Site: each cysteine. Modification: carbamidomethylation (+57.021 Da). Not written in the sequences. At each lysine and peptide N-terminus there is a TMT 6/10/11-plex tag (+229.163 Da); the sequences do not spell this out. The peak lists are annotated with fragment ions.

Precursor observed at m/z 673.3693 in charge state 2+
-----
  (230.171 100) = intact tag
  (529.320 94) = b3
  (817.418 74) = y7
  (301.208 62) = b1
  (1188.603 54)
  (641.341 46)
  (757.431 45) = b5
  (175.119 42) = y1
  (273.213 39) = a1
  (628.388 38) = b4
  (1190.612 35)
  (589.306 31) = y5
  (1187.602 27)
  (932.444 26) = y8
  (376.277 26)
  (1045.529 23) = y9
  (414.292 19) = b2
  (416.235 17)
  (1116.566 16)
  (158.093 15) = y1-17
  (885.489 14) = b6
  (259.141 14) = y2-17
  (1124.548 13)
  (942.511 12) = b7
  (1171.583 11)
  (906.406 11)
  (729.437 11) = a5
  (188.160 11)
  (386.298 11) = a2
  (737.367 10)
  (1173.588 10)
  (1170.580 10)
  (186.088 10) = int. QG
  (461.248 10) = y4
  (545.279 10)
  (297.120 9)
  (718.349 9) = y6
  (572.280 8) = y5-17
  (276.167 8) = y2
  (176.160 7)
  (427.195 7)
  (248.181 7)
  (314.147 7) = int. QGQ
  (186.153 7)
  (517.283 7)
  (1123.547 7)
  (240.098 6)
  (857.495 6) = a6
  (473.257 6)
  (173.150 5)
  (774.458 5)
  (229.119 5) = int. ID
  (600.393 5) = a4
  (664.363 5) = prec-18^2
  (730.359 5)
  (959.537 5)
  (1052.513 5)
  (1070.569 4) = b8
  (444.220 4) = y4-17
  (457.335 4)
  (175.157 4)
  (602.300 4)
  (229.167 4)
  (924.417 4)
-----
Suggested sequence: AIDVEQGQTR
Confidence: 99%
Modified residues: only the fixed ones; Matched intensity: 64%; Bond coverage: 9 of 9; Protein: Fumarylacetoacetase (Fah, P35505); Position in protein: 372-381; Taxon: Mus musculus; Measured neutral mass: 1344.724 Da; Residues the ladder does not order: none

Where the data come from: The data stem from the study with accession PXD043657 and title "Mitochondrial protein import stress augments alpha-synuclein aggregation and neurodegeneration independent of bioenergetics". Source species: Mus musculus. Triton X-100 insoluble spinal cord fraction, EasyPep trypsin/Lys-C digestion, TMT labelling, pooled, high-pH reversed-phase fractionation into 8 fractions, 135 min nanoLC gradient, Orbitrap Fusion Lumos, MS2 at 50k resolution. Conditions of this sample: material: spinal cord, Triton X-100 insoluble fraction; extract: 0.5% Triton X-100 insoluble fraction. The proteins were cleaved with trypsin. Instrument = Orbitrap Fusion Lumos.